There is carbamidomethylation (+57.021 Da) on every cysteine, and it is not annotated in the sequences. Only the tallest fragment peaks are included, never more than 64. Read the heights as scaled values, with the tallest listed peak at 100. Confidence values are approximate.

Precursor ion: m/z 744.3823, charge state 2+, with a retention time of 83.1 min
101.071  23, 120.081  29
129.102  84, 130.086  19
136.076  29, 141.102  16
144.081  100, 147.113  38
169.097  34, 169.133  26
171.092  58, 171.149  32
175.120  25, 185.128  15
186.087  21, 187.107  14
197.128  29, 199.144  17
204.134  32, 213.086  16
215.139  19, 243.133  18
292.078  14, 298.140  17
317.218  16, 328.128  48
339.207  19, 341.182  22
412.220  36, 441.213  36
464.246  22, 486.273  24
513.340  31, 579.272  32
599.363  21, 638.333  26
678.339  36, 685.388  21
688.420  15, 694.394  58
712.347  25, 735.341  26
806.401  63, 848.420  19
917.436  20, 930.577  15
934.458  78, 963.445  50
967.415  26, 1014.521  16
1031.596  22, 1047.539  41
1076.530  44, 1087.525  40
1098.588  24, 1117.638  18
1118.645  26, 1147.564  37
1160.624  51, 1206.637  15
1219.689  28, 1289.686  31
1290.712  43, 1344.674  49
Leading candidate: PDKAIDLMDEAAAK 0.90
PTMs: none
Matched intensity: 21%
Bond coverage: 7 of 13
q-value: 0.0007
Specificity: one end was not made by the enzyme
Stretches of unproven order: P1-D2, M8-A13
Assigned peaks: 129.102 [y(1)-H2O] | 130.086 [y(1)-NH3] | 147.113 [y(1)] | 213.086 [b(2)] | 341.182 [b(3)] | 412.220 [b(4)] | 638.333 [y(12) 2+] | 735.341 [y(7)] | 848.420 [y(8)] | 963.445 [y(9)] | 1076.530 [y(10)] | 1147.564 [y(11)]

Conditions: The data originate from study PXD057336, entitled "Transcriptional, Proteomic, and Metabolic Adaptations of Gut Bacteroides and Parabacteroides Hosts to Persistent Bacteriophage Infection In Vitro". Digestion of the proteins employed trypsin. Instrument: Orbitrap Exploris 480, HCD.